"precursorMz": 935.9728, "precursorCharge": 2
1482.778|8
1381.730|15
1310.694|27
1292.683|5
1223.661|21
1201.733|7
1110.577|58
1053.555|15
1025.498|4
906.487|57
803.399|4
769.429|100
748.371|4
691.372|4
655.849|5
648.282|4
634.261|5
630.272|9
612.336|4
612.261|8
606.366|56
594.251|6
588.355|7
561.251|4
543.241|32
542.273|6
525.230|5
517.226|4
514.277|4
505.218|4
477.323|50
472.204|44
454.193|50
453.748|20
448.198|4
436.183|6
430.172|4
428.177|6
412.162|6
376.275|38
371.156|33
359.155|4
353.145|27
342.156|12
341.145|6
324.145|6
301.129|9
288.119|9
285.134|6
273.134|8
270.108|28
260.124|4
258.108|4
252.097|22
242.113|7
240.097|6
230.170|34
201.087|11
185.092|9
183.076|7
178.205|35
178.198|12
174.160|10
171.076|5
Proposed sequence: [Acetyl]-ASSTTASLGFHYETK[TMT6plex], probability 99%
Modified residues: acetylation on the N-terminus and a TMT 6/10/11-plex tag on K15
Formula: C80[13C]4H128N19[15N]O28
Theoretical neutral mass: 1869.9311 Da
Precursor mass error: -0.1 ppm
Share of listed intensity explained: 72%
Species: Mus musculus
Neutral mass: 1869.931 Da
Peak identities: [(769.429, "y(4)"), (1110.577, "y(7)"), (906.487, "y(5)"), (606.366, "y(3)"), (477.323, "y(2)"), (472.204, "b(5)-H2O"), (376.275, "y(1)"), (230.170, "tag ion"), (371.156, "b(4)-H2O"), (543.241, "b(6)-H2O"), (270.108, "b(3)-H2O"), (1310.694, "y(9)"), (1223.661, "y(8)"), (1053.555, "y(6)"), (1381.730, "y(10)"), (342.156, "internal GFH"), (201.087, "b(2)"), (288.119, "b(3)"), (301.129, "internal HY"), (630.272, "b(7)-H2O"), (273.134, "internal HY-CO"), (1482.778, "y(11)"), (183.076, "b(2)-H2O"), (588.355, "y(3)-H2O"), (412.162, "internal HYE-H2O"), (285.134, "internal FH"), (1292.683, "y(9)-H2O"), (655.849, "y(9)++"), (561.251, "b(6)"), (505.218, "internal GFHY"), (612.336, "y(8)++"), (430.172, "internal HYE"), (691.372, "y(10)++"), (448.198, "internal FHY"), (648.282, "b(7)"), (260.124, "a(3)")]

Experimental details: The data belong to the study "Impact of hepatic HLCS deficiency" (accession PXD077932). The biological source of the sample is Mus musculus. Experimental condition: run type: fraction series; material: liver; genotype: Hlcs floxed; time: 24 h fasted; tmt mix: eGFP-injected control and iCre-injected Hlcs liver knockout; fraction: 15. The sample was digested using trypsin. The instrument was Orbitrap Fusion Lumos, and the fragmentation method was HCD.